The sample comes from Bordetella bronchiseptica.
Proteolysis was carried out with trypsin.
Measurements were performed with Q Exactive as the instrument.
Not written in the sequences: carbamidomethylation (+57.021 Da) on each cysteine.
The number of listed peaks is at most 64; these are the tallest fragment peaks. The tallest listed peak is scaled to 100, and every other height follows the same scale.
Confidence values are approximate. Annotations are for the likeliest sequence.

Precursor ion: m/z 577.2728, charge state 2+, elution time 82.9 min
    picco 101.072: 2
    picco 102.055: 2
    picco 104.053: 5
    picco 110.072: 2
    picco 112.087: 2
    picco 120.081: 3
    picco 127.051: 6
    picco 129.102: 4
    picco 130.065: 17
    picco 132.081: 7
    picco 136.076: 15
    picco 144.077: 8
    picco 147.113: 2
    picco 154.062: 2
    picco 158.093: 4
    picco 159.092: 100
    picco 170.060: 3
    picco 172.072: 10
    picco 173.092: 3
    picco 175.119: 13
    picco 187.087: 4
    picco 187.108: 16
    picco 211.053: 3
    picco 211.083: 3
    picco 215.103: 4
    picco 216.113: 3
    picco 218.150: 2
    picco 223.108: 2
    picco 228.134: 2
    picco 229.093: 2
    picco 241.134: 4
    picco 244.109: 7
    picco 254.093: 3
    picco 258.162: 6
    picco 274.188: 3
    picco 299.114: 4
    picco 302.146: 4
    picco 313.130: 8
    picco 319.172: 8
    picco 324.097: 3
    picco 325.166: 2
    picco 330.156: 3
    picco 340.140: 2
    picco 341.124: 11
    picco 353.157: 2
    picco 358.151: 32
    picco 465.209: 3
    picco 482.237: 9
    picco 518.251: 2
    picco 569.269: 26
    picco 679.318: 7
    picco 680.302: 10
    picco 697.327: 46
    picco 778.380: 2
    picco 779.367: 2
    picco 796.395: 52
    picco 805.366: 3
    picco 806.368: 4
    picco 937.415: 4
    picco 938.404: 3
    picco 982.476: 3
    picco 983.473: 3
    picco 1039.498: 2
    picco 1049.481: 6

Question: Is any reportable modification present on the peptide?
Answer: No reportable modification.

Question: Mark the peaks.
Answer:
101.072,imm(Q)
112.087,imm(R-NH3)
136.076,imm(Y)
144.077,a2
154.062,b2-H2O
158.093,y1-NH3
159.092,imm(W)
172.072,b2
175.119,y1
216.113,int. GW-CO
228.134,int. VQ
244.109,int. GW
302.146,y3-NH3
319.172,y3
330.156,a3
340.140,b3-H2O
341.124,b3-NH3
358.151,b3
465.209,y4-NH3
482.237,y4
569.269,y5
679.318,y6-H2O
680.302,y6-NH3
697.327,y6
778.380,y7-H2O
779.367,y7-NH3
796.395,y7
982.476,y8
983.473,y8 M+1
1039.498,y9

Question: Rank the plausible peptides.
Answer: NGWVQSYGSR - 99%